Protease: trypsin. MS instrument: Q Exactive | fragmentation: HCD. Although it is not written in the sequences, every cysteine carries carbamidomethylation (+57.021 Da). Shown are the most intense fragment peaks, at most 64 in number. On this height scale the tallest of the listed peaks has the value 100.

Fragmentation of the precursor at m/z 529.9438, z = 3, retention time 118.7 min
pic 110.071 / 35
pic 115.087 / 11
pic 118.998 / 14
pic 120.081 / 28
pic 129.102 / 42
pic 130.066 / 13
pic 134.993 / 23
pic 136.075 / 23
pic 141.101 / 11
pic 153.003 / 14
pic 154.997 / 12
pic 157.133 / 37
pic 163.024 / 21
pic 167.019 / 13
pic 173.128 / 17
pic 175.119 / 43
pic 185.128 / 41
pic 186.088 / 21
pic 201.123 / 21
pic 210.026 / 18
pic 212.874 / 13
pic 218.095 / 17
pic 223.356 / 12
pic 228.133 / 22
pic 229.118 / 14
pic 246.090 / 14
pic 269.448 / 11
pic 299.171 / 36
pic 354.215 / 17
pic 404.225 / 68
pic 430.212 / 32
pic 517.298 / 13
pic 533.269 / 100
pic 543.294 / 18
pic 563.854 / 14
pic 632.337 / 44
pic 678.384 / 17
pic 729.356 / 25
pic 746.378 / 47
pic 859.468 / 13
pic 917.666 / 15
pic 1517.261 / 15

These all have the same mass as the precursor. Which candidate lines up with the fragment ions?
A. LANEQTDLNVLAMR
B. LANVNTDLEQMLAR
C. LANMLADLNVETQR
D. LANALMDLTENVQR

Answer: C

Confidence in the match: 0.99
Peak annotations:
  157.133 a2
  175.119 y1
  185.128 b2
  186.088 internal AN
  201.123 internal DL-CO
  218.095 internal NM-CO
  228.133 internal LN
  229.118 internal DL
  246.090 internal NM
  299.171 b3
  404.225 y3
  430.212 b4
  533.269 y4
  543.294 b5
  632.337 y5
  729.356 b7
  746.378 y6
  859.468 y7